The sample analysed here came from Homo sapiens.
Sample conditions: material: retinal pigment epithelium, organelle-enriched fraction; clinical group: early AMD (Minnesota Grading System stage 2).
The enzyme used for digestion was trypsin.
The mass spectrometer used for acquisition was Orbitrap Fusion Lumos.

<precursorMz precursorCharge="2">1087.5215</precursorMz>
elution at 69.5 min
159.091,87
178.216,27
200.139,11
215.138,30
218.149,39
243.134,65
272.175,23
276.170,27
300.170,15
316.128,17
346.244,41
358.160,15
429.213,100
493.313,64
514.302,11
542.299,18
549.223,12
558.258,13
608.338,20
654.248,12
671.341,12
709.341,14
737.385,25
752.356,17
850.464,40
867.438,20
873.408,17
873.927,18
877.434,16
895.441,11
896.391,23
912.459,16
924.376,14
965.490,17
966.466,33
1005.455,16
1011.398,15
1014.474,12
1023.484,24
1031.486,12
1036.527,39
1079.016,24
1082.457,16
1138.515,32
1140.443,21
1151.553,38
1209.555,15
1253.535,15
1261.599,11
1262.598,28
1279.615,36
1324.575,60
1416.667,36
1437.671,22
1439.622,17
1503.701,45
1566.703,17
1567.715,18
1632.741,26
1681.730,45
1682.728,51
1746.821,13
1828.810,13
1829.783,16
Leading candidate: IEWLESHQDADIEDFKAK
Confidence: 99%
Alternatives: none in contention
PTMs: none
Monoisotopic mass: 2173.0328 Da
Precursor mass error: -2.0 ppm
Source protein: Endoplasmic reticulum chaperone BiP (HSPA5, P11021)
Organism: Homo sapiens
Precursor neutral mass: 2173.028 Da
Ions assigned: 159.091 -> imm(W) | 200.139 -> y(2)-H2O | 215.138 -> a(2) | 218.149 -> y(2) | 243.134 -> b(2) | 272.175 -> int. WL-CO | 276.170 -> int. FK | 300.170 -> int. WL | 316.128 -> int. EW | 346.244 -> y(3) | 358.160 -> int. DIE | 429.213 -> b(3) | 493.313 -> y(4) | 514.302 -> a(4) | 542.299 -> b(4) | 558.258 -> int. EWLE | 608.338 -> y(5) | 671.341 -> b(5) | 737.385 -> y(6) | 752.356 -> y(13)²⁺ | 850.464 -> y(7) | 867.438 -> a(7) | 873.408 -> y(15)²⁺ | 895.441 -> b(7) | 965.490 -> y(8) | 966.466 -> y(16)²⁺ | 1005.455 -> b(17)-H2O²⁺ | 1014.474 -> b(17)²⁺ | 1023.484 -> b(8) | 1036.527 -> y(9) | 1079.016 -> precursor-NH3²⁺ | 1138.515 -> b(9) | 1151.553 -> y(10) | 1209.555 -> b(10) | 1261.599 -> y(11)-H2O | 1262.598 -> y(11)-NH3 | 1279.615 -> y(11) | 1324.575 -> b(11) | 1416.667 -> y(12) | 1437.671 -> b(12) | 1503.701 -> y(13) | 1566.703 -> b(13) | 1567.715 -> b(13)+i | 1632.741 -> y(14) | 1681.730 -> b(14) | 1682.728 -> b(14)+i | 1828.810 -> b(15)